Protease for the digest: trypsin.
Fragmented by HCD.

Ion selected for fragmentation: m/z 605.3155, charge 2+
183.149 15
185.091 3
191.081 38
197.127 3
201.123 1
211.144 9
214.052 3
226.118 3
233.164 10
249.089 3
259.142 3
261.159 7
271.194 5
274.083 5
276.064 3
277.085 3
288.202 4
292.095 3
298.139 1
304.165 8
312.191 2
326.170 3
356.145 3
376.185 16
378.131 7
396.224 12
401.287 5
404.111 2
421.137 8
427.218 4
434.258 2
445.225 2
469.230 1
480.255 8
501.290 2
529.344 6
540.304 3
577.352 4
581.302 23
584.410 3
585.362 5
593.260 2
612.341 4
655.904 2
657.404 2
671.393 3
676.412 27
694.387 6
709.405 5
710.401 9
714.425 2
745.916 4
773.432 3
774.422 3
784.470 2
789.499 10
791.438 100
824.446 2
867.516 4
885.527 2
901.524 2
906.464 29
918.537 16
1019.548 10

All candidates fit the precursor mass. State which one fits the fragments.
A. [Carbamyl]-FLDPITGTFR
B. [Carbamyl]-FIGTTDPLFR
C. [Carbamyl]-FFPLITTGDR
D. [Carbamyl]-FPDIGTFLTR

Option A, [Carbamyl]-FLDPITGTFR. Number of matched b and y ions: 9 for A, 4 for B, 2 for C and 3 for D.

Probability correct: 99%
Peak assignments: internal PI-CO 183.149; b_1 191.081; internal PI 211.144; b_2 304.165; internal PIT 312.191; internal LDP 326.170; y_7++ 396.224; internal DPIT 427.218; y_8-NH3++ 445.225; y_4 480.255; y_5 581.302; y_6 694.387; y_7-H2O 773.432; y_7 791.438; y_8 906.464; y_9 1019.548